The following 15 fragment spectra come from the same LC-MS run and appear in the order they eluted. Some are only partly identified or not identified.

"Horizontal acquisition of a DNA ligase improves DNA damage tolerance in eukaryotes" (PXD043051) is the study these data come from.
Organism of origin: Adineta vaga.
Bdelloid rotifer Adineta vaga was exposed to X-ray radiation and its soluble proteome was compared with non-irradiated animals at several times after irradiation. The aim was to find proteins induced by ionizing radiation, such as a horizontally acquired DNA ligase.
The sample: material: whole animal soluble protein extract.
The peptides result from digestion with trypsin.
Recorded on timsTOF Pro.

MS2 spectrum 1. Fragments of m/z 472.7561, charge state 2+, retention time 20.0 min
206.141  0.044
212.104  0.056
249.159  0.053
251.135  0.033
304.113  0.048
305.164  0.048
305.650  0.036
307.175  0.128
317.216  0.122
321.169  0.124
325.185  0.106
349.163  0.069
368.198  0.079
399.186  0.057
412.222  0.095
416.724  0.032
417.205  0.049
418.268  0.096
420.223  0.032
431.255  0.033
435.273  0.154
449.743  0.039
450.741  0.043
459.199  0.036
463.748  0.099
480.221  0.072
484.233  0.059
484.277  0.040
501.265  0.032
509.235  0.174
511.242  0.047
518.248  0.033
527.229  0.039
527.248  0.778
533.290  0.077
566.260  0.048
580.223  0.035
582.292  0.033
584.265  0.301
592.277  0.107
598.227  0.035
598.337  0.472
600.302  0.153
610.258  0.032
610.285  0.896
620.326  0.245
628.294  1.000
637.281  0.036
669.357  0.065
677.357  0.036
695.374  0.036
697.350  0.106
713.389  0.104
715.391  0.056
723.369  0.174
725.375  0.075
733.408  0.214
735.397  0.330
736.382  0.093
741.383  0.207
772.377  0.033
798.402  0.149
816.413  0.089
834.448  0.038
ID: QT[Dehydrated]ISDTIGK
ID confidence: very likely
Annotation:
b2 212.104
internal SDT 304.113
b3-H2O 307.175
y3 317.216
b3 325.185
internal T[Dehydrated]ISD 399.186
b4 412.222
y4 418.268
precursor-H2O^2+ 463.748
b5-H2O 509.235
b5 527.248
y5 533.290
a6 600.302
b6-H2O 610.285
y6 620.326
b6 628.294
a7 713.389
y7-H2O 715.391
b7-H2O 723.369
y7 733.408
b7 741.383
b8 798.402

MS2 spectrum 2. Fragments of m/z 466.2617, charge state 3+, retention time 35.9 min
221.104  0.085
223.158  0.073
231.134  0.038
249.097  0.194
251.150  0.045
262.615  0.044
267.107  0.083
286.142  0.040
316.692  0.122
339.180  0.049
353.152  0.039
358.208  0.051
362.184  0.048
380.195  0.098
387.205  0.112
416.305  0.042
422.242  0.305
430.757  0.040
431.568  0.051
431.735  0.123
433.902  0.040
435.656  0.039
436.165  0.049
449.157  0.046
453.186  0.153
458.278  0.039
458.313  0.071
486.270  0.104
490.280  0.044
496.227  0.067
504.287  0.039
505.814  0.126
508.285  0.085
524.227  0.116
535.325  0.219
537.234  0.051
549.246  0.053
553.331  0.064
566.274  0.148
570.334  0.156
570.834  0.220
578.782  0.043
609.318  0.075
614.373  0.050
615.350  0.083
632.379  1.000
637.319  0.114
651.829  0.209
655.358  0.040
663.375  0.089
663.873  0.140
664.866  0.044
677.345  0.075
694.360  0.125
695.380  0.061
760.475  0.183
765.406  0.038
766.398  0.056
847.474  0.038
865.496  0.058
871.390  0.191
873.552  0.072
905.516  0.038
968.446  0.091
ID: unassigned

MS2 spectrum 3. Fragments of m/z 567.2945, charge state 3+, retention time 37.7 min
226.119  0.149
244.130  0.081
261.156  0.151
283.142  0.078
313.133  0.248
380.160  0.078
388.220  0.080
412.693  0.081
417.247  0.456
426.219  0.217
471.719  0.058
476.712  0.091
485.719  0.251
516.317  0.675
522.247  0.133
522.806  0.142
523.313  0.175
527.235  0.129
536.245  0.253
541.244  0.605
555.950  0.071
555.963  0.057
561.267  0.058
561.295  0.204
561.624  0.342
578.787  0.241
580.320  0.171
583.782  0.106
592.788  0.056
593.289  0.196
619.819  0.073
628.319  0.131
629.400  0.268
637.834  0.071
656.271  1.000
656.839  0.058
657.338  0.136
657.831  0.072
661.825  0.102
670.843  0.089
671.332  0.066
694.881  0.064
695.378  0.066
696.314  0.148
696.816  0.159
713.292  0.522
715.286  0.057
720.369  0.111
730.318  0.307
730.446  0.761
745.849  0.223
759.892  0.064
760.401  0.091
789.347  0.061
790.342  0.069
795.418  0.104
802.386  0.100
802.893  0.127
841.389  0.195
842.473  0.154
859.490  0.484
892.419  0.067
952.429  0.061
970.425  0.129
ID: none found

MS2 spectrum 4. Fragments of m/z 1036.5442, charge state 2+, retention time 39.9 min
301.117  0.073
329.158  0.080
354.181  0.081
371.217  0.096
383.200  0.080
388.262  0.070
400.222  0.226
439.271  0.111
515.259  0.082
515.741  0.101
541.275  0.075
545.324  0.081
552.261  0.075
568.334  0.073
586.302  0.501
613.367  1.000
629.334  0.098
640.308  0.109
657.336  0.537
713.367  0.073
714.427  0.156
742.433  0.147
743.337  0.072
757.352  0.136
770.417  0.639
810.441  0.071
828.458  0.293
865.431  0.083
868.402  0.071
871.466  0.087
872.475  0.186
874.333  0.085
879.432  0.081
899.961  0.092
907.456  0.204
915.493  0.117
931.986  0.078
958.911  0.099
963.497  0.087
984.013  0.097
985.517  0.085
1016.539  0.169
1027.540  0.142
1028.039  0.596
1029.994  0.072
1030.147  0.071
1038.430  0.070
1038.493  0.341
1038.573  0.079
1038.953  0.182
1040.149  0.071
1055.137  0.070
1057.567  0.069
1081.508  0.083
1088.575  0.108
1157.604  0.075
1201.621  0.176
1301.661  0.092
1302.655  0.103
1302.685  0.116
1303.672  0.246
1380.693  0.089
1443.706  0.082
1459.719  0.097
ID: unidentified

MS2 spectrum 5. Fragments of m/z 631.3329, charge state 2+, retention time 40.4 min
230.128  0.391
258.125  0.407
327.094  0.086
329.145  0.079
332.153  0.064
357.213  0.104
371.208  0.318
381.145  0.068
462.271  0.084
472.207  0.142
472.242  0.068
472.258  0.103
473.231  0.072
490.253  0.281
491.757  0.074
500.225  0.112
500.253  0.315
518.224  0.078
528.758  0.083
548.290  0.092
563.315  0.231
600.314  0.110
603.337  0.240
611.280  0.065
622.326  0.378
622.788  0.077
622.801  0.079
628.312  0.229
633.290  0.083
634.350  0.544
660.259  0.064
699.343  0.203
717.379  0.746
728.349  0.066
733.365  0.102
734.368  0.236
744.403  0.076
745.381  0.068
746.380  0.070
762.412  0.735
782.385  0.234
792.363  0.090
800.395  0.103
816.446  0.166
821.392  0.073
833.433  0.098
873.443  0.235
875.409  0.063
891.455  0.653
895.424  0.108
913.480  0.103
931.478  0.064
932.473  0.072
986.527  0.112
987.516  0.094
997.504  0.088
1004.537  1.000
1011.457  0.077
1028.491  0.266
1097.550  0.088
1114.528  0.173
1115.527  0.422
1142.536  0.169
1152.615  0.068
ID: no reliable match

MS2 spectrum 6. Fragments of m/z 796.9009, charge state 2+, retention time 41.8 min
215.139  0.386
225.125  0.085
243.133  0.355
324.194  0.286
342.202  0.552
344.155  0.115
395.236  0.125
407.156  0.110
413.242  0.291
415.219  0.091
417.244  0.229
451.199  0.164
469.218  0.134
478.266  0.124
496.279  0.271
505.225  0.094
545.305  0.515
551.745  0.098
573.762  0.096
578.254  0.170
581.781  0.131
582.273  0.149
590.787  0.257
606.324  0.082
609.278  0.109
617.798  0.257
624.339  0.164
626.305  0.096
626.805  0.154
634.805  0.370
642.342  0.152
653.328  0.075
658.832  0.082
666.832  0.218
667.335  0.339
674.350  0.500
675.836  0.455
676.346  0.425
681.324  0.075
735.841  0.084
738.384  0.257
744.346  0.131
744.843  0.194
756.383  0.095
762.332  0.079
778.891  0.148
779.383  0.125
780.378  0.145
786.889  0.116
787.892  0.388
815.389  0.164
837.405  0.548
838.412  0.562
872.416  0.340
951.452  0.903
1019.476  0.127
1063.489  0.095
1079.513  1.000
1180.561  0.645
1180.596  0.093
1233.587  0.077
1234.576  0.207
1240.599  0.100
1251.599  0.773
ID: none found

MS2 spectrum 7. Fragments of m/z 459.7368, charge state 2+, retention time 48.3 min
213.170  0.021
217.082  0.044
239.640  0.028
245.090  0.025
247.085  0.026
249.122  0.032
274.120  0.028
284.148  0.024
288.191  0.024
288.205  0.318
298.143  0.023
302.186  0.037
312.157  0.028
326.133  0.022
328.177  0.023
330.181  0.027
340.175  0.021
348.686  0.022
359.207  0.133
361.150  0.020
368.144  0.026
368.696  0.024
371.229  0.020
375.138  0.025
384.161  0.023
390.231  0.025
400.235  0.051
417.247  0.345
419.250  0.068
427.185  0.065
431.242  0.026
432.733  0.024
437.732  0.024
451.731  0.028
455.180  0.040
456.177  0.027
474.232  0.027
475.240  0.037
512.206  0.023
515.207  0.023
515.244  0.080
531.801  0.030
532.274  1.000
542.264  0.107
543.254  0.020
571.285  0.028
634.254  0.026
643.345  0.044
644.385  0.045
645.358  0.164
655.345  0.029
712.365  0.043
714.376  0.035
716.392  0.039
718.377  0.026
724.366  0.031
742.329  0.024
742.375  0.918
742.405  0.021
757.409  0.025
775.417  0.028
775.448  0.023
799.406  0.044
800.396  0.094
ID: GFS[Dehydrated]LDEIR
ID confidence: very likely
Annotation:
b3 274.120
y2 288.205
internal S[Dehydrated]LD 298.143
internal FS[Dehydrated]L 330.181
y6-H2O^2+ 348.686
y3 417.247
internal S[Dehydrated]LDE 427.185
y4-NH3 515.244
y4 532.274
y5 645.358
y6 714.376

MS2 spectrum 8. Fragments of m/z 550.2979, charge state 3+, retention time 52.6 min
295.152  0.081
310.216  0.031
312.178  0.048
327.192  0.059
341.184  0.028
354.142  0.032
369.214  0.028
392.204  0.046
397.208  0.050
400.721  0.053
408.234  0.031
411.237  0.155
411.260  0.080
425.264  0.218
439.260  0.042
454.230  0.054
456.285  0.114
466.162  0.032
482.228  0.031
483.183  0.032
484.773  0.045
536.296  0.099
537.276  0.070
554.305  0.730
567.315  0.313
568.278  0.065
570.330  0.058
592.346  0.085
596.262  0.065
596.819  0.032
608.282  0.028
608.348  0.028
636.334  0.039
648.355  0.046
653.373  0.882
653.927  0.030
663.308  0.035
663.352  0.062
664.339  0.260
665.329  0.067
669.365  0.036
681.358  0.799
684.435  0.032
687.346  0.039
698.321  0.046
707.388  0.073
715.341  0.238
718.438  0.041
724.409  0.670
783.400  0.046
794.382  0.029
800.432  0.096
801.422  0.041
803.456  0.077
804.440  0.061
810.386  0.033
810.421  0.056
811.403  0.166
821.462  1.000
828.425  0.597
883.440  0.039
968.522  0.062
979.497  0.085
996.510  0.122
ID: LLT[Dehydrated]EQNFPAVEIHR
ID confidence: toss-up
Runners-up: LLTE[Dehydrated]QNFPAVEIHR (long shot)
The site of the modification is ambiguous.
Annotation (best match):
y2-NH3 295.152
b3 310.216
y2 312.178
y5^2+ 327.192
internal PAVE 397.208
y3-NH3 408.234
y7^2+ 411.237
a4 411.260
y3 425.264
b4 439.260
internal LT[Dehydrated]EQ 454.230
y8^2+ 484.773
y4-H2O 536.296
y4-NH3 537.276
y4 554.305
b5 567.315
y10-H2O^2+ 596.819
y5 653.373
b6-H2O 663.352
b6-NH3 664.339
b6 681.358
y6-NH3 707.388
y6 724.409
a7 800.432
y7-H2O 803.456
y7-NH3 804.440
b7-H2O 810.421
b7-NH3 811.403
y7 821.462
b7 828.425
y8 968.522
b9-NH3 979.497
b9 996.510

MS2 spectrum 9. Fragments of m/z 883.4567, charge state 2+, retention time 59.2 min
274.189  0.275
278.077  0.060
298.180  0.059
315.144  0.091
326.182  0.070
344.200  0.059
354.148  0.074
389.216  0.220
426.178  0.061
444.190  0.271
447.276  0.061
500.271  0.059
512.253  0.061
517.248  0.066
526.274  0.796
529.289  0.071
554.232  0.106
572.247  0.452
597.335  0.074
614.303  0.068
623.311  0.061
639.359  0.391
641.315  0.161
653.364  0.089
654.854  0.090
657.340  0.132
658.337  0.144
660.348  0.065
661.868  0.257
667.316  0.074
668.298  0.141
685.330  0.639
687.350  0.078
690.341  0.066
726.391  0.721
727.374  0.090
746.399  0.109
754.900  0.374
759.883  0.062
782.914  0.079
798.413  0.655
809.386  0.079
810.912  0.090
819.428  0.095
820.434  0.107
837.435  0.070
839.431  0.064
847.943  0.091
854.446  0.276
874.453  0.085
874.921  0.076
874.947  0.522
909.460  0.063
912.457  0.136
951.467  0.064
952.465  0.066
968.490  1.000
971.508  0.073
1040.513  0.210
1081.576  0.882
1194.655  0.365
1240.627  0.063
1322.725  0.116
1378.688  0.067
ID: no reliable match

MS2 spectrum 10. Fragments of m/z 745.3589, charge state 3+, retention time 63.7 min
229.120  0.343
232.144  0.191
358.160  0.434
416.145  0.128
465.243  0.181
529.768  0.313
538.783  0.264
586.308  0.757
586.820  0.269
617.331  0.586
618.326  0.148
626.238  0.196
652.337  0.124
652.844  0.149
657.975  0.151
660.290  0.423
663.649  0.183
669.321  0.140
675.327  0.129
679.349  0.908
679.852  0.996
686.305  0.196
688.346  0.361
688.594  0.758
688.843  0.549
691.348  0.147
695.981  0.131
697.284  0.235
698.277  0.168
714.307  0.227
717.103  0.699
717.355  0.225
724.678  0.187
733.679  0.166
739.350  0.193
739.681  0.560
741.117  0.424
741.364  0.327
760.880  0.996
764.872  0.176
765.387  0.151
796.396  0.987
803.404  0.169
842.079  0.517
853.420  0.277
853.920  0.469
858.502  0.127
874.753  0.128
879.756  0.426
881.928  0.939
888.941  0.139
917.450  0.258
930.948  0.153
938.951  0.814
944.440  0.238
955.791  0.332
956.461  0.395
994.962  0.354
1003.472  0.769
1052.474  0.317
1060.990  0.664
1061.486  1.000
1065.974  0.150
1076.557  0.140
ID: LDENGNAYWLELRPSES[Formyl]GR
ID confidence: toss-up
Runners-up: LDENGNAYWLELRPS[Formyl]ESGR (toss-up)
The site of the modification is ambiguous.
Annotation (best match):
b2 229.120
y2 232.144
b3 358.160
internal DENG 416.145
y8^2+ 465.243
y9^2+ 529.768
y10^2+ 586.308
b6-NH3 626.238
y6 660.290
y17^3+ 669.321
y11^2+ 679.349
y11^2+ 13C 679.852
b7-NH3 697.284
b7 714.307
precursor-H2O^3+ 739.350
precursor-NH3^3+ 739.681
y12^2+ 760.880
y13^2+ 796.396
y14^2+ 853.420
y14^2+ 13C 853.920
y15^2+ 881.928
y16^2+ 938.951
b16^2+ 944.440
y17-NH3^2+ 994.962
y17^2+ 1003.472
y18-NH3^2+ 1052.474
y18^2+ 1060.990
y18^2+ 13C 1061.486

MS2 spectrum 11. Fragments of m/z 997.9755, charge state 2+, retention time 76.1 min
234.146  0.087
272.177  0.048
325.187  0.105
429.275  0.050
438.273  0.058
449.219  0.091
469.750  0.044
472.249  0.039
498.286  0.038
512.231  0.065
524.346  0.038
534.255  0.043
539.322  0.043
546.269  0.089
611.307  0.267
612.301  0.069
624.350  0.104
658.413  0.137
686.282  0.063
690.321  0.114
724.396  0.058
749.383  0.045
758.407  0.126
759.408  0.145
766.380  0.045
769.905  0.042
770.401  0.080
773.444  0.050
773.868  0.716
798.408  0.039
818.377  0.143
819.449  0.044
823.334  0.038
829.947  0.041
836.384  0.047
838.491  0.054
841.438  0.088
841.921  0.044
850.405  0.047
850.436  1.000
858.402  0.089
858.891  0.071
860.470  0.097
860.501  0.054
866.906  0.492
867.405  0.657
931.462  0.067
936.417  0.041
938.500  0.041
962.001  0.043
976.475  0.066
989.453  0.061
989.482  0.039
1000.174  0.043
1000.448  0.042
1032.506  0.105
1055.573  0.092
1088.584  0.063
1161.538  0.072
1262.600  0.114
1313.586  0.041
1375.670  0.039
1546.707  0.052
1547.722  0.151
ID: AM[Oxidation]IAVTETERGSHYGEAR selected as M+1
ID confidence: toss-up
Annotation:
b5-CH4SO 438.273
b6-CH4SO 539.322
y8-H2O 858.402
y9 1032.506
y10 1161.538
b12 1262.600

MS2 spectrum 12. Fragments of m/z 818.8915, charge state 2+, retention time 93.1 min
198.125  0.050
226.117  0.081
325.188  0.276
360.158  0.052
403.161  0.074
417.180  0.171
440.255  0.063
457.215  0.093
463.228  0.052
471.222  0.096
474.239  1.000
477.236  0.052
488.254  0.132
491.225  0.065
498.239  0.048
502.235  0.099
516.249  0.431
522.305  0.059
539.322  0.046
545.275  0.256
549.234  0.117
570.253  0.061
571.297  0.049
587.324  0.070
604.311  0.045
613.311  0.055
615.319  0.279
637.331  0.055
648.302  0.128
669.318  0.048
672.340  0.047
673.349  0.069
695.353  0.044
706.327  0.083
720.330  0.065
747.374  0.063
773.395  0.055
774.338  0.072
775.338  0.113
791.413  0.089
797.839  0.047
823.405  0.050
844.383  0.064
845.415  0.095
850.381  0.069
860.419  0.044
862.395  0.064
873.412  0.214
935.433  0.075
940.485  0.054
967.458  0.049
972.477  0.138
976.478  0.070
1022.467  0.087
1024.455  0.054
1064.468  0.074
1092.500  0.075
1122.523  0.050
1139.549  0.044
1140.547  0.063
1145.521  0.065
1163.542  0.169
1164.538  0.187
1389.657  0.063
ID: GMLDVVGFDSAAPQVM
ID confidence: very likely
Annotation:
internal PQ-CO 198.125
internal PQ 226.117
internal PQV 325.188
y3-NH3 360.158
b4 417.180
y4-NH3 457.215
y4 474.239
a5 488.254
b5-H2O 498.239
b5 516.249
y5 545.275
a6 587.324
b6 615.319
b7 672.340
y10 1022.467
b11 1092.500
b12-H2O 1145.521
b12 1163.542
b12 13C 1164.538

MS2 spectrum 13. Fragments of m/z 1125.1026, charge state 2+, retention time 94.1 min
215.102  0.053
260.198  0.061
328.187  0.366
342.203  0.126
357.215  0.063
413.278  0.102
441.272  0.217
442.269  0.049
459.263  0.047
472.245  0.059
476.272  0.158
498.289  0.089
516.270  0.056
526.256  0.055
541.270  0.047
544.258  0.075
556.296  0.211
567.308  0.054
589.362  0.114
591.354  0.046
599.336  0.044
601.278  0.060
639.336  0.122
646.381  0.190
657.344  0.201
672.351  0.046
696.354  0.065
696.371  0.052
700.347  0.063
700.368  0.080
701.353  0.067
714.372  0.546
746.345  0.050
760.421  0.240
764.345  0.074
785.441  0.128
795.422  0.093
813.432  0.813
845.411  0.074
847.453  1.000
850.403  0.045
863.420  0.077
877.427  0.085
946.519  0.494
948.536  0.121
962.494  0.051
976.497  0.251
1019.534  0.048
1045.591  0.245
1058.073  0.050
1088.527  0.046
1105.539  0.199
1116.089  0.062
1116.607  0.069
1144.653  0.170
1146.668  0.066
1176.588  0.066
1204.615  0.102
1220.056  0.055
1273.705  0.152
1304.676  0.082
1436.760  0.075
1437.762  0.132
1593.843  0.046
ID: none found

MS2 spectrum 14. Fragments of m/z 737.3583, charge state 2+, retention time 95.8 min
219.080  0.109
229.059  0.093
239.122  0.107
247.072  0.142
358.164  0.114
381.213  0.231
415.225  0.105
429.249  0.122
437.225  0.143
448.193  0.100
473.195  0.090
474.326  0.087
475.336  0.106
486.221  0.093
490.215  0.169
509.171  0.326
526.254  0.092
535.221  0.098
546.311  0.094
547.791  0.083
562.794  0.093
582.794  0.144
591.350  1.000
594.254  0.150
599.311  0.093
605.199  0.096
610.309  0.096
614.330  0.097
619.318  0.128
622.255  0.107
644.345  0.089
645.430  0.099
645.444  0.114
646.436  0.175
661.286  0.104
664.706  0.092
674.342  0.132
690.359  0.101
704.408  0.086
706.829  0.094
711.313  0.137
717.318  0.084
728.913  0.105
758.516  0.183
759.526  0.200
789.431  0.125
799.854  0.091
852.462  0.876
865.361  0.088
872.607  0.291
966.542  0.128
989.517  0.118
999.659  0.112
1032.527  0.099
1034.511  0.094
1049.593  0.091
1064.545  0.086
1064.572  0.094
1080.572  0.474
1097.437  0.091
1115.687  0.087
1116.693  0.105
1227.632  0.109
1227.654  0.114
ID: no peptide assigned

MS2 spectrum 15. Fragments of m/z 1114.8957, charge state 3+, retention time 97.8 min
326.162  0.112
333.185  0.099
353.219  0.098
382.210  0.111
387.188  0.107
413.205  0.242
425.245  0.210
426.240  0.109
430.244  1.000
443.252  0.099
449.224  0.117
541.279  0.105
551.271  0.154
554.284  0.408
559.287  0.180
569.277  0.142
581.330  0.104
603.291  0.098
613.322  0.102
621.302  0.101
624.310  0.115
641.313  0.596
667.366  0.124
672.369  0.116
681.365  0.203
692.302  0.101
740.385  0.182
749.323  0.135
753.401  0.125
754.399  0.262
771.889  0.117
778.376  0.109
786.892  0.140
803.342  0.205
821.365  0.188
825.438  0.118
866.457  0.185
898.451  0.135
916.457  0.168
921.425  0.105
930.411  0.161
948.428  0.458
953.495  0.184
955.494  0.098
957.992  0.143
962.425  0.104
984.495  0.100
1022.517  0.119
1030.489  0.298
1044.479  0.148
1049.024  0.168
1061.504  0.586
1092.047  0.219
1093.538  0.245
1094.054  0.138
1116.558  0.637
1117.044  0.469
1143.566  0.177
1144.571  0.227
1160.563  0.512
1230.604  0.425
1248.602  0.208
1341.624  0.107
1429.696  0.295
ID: VYWENGAQIISPLDAQIAQSIEENLEPWK selected as M+1
ID confidence: toss-up
Runners-up: VYWENGAQIISPLDAQIAQ[Deamidated]SIEENLEPWK (long shot); VYWENGAQIISPLDAQ[Deamidated]IAQSIEENLEPWK (long shot); VYWENGAQIISPLDAQIAQSIEEN[Deamidated]LEPWK (long shot)
The 1 Da shift has two readings: isotope or deamidation.
Annotation (best match):
internal SPLD 413.205
y3 430.244
y4-H2O 541.279
y4 559.287
y5 672.369
b5 692.302
b6 749.323
b7-NH3 803.342
b8-H2O 930.411
b8 948.428
b9 1061.504